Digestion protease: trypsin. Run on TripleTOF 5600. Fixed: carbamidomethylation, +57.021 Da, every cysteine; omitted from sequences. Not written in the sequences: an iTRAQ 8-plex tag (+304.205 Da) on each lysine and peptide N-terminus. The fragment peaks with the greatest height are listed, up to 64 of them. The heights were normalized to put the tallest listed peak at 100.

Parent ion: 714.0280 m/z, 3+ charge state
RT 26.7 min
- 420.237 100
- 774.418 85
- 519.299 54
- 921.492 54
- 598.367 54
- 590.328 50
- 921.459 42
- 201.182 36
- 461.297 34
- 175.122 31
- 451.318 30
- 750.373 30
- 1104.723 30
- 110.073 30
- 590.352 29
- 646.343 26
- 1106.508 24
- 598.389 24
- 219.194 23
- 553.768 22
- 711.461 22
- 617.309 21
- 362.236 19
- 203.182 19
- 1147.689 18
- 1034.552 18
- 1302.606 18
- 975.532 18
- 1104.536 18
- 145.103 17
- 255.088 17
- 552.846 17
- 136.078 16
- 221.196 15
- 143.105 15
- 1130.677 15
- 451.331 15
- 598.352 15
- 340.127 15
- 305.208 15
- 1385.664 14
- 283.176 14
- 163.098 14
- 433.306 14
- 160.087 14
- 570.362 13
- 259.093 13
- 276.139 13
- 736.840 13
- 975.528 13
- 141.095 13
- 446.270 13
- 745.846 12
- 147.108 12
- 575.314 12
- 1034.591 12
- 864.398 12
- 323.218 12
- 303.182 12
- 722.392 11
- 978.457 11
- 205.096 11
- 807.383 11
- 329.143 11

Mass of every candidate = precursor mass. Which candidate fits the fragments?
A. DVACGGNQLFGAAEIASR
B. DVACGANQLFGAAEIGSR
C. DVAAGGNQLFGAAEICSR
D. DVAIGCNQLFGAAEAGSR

(A)
How many b and y ions does each candidate match? 14 for A, 7 for B, 4 for C and 5 for D.

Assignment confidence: confident
Peak annotations: 175.122 -> y1 | 329.143 -> internal GAAE | 420.237 -> b1 | 446.270 -> y4 | 519.299 -> b2 | 575.314 -> y5 | 590.352 -> b3 | 646.343 -> y6 | 750.373 -> b4 | 774.418 -> y8 | 807.383 -> b5 | 921.492 -> y9 | 978.457 -> b7 | 1034.552 -> y10 | 1106.508 -> b8